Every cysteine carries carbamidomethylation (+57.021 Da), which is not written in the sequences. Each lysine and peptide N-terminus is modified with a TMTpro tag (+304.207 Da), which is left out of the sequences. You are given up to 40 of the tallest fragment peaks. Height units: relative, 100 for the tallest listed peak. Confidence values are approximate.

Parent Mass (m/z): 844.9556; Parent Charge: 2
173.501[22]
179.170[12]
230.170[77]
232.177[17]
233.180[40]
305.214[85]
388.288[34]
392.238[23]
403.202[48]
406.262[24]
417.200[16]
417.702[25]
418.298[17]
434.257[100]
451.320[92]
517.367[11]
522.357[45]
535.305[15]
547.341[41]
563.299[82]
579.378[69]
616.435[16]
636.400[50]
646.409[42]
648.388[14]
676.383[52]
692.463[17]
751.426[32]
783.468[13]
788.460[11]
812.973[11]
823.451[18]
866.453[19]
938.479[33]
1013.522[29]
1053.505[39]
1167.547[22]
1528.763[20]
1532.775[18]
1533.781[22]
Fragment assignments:
305.214,tag ion
406.262,a1
434.257,b1
451.320,y1
522.357,y2
535.305,a2
563.299,b2
636.400,y3
648.388,a3
676.383,b3
751.426,y4
823.451,b4
866.453,y5
938.479,b5
1013.522,y6
1053.505,b6
1167.547,b7
Likeliest peptide: EEIFDDNAK - 99%
Chemical formula: C62[13C]14H119N13[15N]4O25 | Monoisotopic mass: 1687.8914 Da | Explained intensity: 55% | Bond coverage: 8 of 8 | Protein: Segment polarity protein dishevelled homolog DVL-1 (Dvl1, Q9WVB9) | Species: Rattus norvegicus | Precursor neutral mass: 1687.897 Da | Order not shown by the fragments: none

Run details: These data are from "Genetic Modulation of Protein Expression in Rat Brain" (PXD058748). The sample was sourced from Rattus norvegicus. Recorded for this sample: material: whole brain. Digestion enzyme: trypsin. Fragmentation: HCD; instrument: Orbitrap Fusion.